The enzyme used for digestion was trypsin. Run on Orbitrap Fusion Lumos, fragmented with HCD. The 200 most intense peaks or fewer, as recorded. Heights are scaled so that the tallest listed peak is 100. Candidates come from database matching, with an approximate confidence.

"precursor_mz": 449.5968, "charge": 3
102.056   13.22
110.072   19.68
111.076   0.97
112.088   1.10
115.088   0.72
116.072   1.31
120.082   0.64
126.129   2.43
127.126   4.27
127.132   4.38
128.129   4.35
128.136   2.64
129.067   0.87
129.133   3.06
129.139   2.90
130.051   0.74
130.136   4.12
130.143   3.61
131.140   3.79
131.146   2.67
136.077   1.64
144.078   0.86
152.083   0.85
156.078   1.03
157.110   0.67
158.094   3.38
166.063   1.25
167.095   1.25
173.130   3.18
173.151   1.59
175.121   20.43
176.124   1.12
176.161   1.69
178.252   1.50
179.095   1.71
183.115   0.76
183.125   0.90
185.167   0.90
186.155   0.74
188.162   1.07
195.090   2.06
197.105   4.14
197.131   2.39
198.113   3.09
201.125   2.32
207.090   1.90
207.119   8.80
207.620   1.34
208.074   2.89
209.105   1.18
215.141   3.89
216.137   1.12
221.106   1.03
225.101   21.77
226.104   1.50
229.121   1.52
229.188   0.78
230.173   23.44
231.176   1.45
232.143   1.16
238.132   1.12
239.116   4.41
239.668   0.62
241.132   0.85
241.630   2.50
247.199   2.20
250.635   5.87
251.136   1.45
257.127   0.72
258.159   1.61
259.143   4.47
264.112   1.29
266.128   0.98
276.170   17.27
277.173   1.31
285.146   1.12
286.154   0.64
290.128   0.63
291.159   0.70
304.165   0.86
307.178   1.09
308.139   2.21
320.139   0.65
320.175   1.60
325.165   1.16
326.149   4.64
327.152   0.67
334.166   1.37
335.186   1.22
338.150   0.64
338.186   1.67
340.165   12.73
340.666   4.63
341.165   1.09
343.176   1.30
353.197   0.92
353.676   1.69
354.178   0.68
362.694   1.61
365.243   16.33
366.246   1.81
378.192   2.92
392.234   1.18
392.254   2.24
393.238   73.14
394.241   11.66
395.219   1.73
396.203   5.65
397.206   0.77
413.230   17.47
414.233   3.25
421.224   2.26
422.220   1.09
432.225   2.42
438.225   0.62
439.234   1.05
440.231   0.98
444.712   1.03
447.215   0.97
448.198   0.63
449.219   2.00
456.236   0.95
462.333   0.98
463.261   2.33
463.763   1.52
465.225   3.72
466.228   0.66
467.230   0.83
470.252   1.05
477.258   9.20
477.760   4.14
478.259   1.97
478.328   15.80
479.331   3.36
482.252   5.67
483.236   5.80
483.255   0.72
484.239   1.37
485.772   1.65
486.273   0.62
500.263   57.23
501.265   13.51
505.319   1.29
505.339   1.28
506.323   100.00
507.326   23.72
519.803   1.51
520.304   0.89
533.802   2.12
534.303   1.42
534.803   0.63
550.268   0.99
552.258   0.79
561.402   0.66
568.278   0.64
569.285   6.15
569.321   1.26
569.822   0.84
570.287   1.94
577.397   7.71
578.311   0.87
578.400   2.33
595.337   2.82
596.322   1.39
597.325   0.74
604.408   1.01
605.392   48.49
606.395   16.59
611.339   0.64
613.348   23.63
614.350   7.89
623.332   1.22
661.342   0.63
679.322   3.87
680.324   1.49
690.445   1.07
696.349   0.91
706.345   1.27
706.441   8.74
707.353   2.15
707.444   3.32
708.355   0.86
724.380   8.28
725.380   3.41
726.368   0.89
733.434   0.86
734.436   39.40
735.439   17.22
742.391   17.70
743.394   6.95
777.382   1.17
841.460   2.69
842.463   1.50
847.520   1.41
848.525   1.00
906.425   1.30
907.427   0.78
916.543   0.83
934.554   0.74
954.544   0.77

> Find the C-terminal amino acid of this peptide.
Arginine, i.e. R.

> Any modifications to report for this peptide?
Yes. What should be reported: a TMT 6/10/11-plex tag on the N-terminus.

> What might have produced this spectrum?
(+229.16)-YLVEISHTR, 0.99

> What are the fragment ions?
* 102.056 = E immonium
* 110.072 = H immonium
* 111.076 = H immonium M+1
* 112.088 = R-NH3 immonium
* 126.129 = reporter
* 127.126 = reporter
* 127.132 = reporter
* 128.129 = reporter
* 128.136 = reporter
* 129.133 = reporter
* 129.139 = reporter
* 130.136 = reporter
* 130.143 = reporter
* 131.140 = reporter
* 131.146 = reporter
* 136.077 = Y immonium
* 157.110 = y1-H2O
* 158.094 = y1-NH3
* 173.130 = internal IS-CO
* 175.121 = y1
* 176.124 = y1 M+1
* 183.115 = internal IS-H2O
* 197.105 = internal SH-CO
* 198.113 = y3-H2O^2
* 201.125 = internal IS
* 207.090 = internal SH-H2O
* 207.119 = y3^2
* 207.620 = y3^2 M+1
* 221.106 = internal HT-H2O
* 225.101 = internal SH
* 226.104 = internal SH M+1
* 229.121 = internal VE
* 230.173 = whole tag
* 231.176 = whole tag M+1
* 239.116 = internal HT
* 241.630 = y4-H2O^2
* 250.635 = y4^2
* 251.136 = y4^2 M+1
* 258.159 = y2-H2O
* 259.143 = y2-NH3
* 276.170 = y2
* 277.173 = y2 M+1
* 307.178 = y5^2
* 308.139 = internal SHT-H2O
* 320.175 = internal ISH-H2O
* 326.149 = internal SHT
* 327.152 = internal SHT M+1
* 338.186 = internal ISH
* 362.694 = y6-H2O^2
* 365.243 = a1
* 366.246 = a1 M+1
* 393.238 = b1
* 394.241 = b1 M+1
* 395.219 = y3-H2O
* 396.203 = y3-NH3
* 397.206 = y3-NH3 M+1
* 413.230 = y3
* 414.233 = y3 M+1
* 439.234 = internal ISHT
* 467.230 = internal EISH
* 478.328 = a2
* 479.331 = a2 M+1
* 482.252 = y4-H2O
* 483.236 = y4-NH3
* 483.255 = y4-H2O M+1
* 484.239 = y4-NH3 M+1
* 500.263 = y4
* 501.265 = y4 M+1
* 506.323 = b2
* 507.326 = b2 M+1
* 577.397 = a3
* 578.400 = a3 M+1
* 595.337 = y5-H2O
* 596.322 = y5-NH3
* 597.325 = y5-NH3 M+1
* 605.392 = b3
* 606.395 = b3 M+1
* 613.348 = y5
* 614.350 = y5 M+1
* 706.441 = a4
* 707.444 = a4 M+1
* 724.380 = y6-H2O
* 725.380 = y6-H2O M+1
* 734.436 = b4
* 735.439 = b4 M+1
* 742.391 = y6
* 743.394 = y6 M+1
* 841.460 = y7
* 842.463 = y7 M+1
* 847.520 = b5
* 848.525 = b5 M+1
* 916.543 = b6-H2O
* 934.554 = b6
* 954.544 = y8

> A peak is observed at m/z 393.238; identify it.
The ion at m/z 393.238 is b1, corresponding to the first residue (Y), charge 1+.